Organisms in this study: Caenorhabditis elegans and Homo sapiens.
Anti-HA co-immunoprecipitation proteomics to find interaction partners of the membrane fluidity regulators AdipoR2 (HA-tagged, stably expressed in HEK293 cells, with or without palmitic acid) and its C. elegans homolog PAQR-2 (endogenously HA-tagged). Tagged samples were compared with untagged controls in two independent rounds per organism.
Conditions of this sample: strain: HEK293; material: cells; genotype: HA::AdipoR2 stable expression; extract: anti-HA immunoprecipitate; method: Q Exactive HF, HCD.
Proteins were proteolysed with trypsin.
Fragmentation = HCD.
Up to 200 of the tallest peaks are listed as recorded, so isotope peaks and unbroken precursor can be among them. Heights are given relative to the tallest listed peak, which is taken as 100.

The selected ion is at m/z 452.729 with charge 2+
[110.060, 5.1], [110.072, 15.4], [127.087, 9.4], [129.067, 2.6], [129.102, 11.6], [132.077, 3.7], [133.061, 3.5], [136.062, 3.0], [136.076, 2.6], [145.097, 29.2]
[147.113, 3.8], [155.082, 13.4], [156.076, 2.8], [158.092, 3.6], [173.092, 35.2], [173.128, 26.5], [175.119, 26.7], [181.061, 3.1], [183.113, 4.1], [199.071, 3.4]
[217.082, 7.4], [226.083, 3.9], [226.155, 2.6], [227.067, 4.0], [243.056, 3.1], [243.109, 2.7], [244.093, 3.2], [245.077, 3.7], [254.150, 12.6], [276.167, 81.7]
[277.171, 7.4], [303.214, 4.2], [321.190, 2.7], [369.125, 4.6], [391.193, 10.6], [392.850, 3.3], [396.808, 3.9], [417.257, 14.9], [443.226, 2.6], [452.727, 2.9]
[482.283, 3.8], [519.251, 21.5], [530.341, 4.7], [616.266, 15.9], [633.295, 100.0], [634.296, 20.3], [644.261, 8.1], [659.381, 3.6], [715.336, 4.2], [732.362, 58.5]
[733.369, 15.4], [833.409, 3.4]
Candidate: ATVNQDTR
Reliability: secure, 99%
Close rivals: nothing close
Backbone bonds with an ion: 7 of 7 | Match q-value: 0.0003 | Neutral mass: 903.443 Da | Stretches of unproven order: none
Explained peaks: 145.10 [a2]; 155.08 [b2-H2O]; 158.09 [y1-NH3]; 173.09 [b2]; 175.12 [y1]; 199.07 [internal DT-H2O]; 217.08 [internal DT]; 243.11 [internal NQ]; 244.09 [internal QD]; 254.15 [b3-H2O]; 276.17 [y2]; 277.17 [y2 13C]; 391.19 [y3]; 443.23 [internal TVNQ]; 452.73 [precursor²⁺]; 519.25 [y4]; 616.27 [y5-NH3]; 633.30 [y5]; 634.30 [y5 13C]; 715.34 [y6-NH3]; 732.36 [y6]; 733.37 [y6 13C]; 833.41 [y7]